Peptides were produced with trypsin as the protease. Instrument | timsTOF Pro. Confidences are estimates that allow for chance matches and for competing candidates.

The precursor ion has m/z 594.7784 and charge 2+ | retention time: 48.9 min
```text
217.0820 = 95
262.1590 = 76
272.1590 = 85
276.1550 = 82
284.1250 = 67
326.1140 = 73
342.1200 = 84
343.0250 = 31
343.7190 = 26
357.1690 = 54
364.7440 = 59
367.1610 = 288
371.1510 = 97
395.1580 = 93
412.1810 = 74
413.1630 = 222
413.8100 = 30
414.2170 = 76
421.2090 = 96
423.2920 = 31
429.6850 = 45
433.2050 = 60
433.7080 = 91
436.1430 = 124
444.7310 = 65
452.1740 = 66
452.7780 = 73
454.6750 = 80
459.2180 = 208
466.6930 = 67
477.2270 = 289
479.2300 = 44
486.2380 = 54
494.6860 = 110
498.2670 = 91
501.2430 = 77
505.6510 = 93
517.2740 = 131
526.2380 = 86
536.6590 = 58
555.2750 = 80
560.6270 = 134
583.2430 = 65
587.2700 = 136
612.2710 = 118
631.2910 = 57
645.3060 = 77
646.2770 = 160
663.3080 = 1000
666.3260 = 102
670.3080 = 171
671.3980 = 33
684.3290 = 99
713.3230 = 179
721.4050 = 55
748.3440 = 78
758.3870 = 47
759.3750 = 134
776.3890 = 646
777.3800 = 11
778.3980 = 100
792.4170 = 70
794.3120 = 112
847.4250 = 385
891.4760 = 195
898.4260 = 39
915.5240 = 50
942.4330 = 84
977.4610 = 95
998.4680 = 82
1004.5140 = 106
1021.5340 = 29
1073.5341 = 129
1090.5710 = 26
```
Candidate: [-17.0265]-QTEAIWNSEK
Confidence in the match: firm
Elemental formula: C52H77N13O19
Calculated mass: 1187.5459 Da
Precursor mass error: -3.0 ppm
Intensity explained: 37%
Bond coverage: 5 of 9
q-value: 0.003
Residues the ladder does not order: Q1-E3, N7-S8, E9-K10
Annotated peaks:
276.1550  y(2)
395.1580  b(4)-H2O
413.1630  b(4)
459.2180  y(4)-H2O
477.2270  y(4)
501.2430  internal IWNS
646.2770  y(5)-NH3
663.3080  y(5)
776.3890  y(6)
847.4250  y(7)